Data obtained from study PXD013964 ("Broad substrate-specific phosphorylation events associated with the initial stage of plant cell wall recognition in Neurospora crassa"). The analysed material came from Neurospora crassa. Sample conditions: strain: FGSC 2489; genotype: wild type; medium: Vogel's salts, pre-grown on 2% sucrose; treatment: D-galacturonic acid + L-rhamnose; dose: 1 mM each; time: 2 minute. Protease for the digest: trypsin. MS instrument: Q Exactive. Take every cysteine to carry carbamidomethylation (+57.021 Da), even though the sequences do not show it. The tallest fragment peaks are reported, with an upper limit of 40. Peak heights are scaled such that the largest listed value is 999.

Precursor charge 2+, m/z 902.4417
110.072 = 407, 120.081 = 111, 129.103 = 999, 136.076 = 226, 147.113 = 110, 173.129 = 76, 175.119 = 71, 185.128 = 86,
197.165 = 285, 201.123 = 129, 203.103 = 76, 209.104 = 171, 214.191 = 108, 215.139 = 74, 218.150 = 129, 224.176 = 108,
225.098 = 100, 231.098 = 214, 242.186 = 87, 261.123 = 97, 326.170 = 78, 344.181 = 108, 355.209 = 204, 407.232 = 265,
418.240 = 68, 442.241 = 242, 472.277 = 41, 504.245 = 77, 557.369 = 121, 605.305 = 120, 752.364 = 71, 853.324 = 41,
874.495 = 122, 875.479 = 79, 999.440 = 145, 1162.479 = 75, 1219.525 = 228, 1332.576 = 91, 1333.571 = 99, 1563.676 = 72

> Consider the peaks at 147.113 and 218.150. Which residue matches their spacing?
Observed difference: 71.037. Matching residue: alanine (A). Residue mass: 71.037.

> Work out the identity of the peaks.
y1	147.113
y2	218.150
y3	355.209
y4	442.241
y5	605.305
y8	999.440
y10	1219.525
b2	242.186
b4	472.277
y1-H2O	129.103
y2-NH3	201.123
b2-H2O	224.176
a2	214.191
int. TE-CO	203.103
int. HA	209.104
int. IT	215.139
int. SH	225.098
int. TE	231.098
int. ITE-H2O	326.170
int. ITE	344.181
Imm-H	110.072
Imm-F	120.081
Imm-Y	136.076

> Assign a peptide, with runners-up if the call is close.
{"KITELGYSCFYSHAK": 0.99}

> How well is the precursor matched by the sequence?
Against the calculated m/z of 902.4404, the error is +1.5 ppm.

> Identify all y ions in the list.
y1, y2, y3, y4, y5, y8 and y10.